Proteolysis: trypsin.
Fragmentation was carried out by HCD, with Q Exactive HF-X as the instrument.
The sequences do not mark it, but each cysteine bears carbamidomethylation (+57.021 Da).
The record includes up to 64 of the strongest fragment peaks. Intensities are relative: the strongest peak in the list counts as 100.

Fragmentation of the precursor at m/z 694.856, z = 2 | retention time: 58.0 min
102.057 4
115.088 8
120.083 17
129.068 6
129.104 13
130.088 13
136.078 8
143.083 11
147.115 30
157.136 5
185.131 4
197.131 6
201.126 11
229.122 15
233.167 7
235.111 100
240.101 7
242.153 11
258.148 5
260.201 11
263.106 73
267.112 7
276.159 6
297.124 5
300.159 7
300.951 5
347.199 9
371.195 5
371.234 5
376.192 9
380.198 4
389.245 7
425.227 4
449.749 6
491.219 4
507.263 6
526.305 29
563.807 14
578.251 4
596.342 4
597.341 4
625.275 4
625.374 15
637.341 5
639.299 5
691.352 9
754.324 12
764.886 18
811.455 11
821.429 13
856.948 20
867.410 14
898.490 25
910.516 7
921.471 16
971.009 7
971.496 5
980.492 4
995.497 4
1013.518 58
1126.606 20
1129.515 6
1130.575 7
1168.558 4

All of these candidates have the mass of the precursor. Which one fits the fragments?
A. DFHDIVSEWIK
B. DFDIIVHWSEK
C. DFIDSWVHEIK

Answer: C

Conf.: 0.99
What each peak is:
a2 235.111
b2 263.106
y8 1013.518
y1 147.115
y4 526.305
y7 898.490
y9 1126.606
imm(F) 120.083
y5 625.374
int. ID 229.122
y9++ 563.807
y1-NH3 130.088
y1-H2O 129.104
y2 260.201
y6 811.455
int. ID-CO 201.126
b3 376.192
int. HE 267.112
y3 389.245
b9 1129.515
y8++ 507.263
y7++ 449.749
y3-H2O 371.234
y10++ 637.341
imm(E) 102.057
b4 491.219
int. HEI 380.198
b5 578.251